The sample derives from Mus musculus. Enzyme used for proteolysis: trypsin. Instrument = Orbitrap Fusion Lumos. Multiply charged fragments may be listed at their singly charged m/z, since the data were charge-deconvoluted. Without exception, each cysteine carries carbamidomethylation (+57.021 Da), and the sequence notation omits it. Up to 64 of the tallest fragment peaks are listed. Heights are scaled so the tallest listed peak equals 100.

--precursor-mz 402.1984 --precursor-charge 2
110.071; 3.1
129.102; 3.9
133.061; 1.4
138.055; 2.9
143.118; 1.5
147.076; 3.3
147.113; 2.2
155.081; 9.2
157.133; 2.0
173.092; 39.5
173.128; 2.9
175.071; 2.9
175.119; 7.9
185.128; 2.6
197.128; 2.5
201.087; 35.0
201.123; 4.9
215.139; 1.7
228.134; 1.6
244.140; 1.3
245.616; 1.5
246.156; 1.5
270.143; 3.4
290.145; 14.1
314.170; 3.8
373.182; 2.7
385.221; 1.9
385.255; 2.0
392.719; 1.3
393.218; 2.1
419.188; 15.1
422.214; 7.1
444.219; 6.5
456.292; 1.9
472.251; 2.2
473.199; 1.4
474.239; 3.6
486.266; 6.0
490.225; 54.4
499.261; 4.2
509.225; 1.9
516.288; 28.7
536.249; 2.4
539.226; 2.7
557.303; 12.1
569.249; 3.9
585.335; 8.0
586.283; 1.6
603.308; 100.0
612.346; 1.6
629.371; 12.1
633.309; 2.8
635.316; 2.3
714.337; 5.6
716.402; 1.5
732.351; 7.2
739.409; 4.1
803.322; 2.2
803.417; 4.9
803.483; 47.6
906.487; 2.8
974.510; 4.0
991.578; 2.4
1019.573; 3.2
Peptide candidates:
  AELAES[Formyl]R (prob. 0.90)
Mods: formylation on S6
Formula: C32H54N10O14
Backbone bonds with an ion: 6 of 6
Order not fixed by the main ion series: none
Peak identities: 157.13 [int(LA-CO)], 173.09 [a2], 175.12 [y1], 185.13 [int(LA)], 201.09 [b2], 245.62 [y4++], 290.15 [y2], 314.17 [b3], 419.19 [y3], 473.20 [y4-NH3], 490.23 [y4], 586.28 [y5-NH3], 603.31 [y5], 714.34 [y6-H2O], 732.35 [y6]